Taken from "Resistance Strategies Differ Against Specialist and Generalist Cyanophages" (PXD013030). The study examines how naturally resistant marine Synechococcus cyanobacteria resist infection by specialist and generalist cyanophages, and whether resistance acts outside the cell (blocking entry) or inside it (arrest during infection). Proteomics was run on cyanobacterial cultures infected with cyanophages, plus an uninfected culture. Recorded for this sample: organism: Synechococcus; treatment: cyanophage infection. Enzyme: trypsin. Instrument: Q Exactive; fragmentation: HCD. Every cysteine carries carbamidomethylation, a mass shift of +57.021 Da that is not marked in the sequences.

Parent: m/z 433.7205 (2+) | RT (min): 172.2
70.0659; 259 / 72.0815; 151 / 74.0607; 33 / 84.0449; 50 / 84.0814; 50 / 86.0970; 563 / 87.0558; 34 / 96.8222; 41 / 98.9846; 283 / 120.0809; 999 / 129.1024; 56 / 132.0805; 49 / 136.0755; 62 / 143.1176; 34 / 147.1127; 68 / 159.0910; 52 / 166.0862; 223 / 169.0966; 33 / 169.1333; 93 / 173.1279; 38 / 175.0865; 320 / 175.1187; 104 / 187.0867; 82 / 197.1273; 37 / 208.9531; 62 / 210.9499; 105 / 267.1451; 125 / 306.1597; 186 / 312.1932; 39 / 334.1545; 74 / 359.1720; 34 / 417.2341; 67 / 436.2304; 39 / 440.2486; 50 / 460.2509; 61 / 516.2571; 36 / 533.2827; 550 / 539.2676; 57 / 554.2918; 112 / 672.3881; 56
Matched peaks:
70.0659 → imm P
74.0607 → a1
84.0449 → imm Q-NH3
86.0970 → imm L/I
87.0558 → imm N
120.0809 → imm F
166.0862 → y1
312.1932 → b3
440.2486 → b4
554.2918 → b5
Candidates, best first:
1. TPIQNFF: 45%
Precursor neutral mass: 865.426 Da